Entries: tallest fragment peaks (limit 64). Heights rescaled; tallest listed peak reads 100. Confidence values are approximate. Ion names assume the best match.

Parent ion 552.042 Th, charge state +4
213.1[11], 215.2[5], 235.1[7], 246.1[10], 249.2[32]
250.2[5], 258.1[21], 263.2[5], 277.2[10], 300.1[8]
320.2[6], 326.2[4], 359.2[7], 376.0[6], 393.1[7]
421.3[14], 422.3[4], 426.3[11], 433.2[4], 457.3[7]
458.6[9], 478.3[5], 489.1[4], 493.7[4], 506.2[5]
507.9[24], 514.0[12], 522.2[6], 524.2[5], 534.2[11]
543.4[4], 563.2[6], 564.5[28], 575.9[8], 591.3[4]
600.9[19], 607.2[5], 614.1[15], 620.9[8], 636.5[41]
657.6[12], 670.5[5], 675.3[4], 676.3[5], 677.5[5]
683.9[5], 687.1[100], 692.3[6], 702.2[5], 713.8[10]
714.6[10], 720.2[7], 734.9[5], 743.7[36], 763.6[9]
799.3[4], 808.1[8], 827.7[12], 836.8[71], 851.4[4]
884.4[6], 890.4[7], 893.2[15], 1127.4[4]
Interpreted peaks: y2 246.1, b3 258.1, y3 359.2, b4 421.3, b4 M+1 422.3, y11^3 or b9-H2O^2 458.6, y4 522.2, b5 534.2, b6 591.3, y9^2 600.9, y10^2 636.5, y11^2 687.1, b7 720.2, y12^2 743.7, y13^2 808.1, y14^2 836.8, y7 884.4, y15^2 893.2
Peptide candidates:
1. TGVYIGEITAC[Carbamidomethyl]RPQHYLVK [secure]
Intensity explained: 51% | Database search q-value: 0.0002 | Protein: Kinase-associated lipoprotein B (kapB, Q08429) | Location: 16-34

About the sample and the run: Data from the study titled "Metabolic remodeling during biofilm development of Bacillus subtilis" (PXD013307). Organism(s): Bacillus subtilis subsp. subtilis NCIB 3610 = ATCC 6051 = DSM 10. Conditions of this sample: strain: NCIB 3610; material: pellicle biofilm cells; time: 28 h. Digestion enzyme: trypsin. The method of fragmentation was HCD. Fragments were measured at unit resolution, so match them within 0.5 m/z.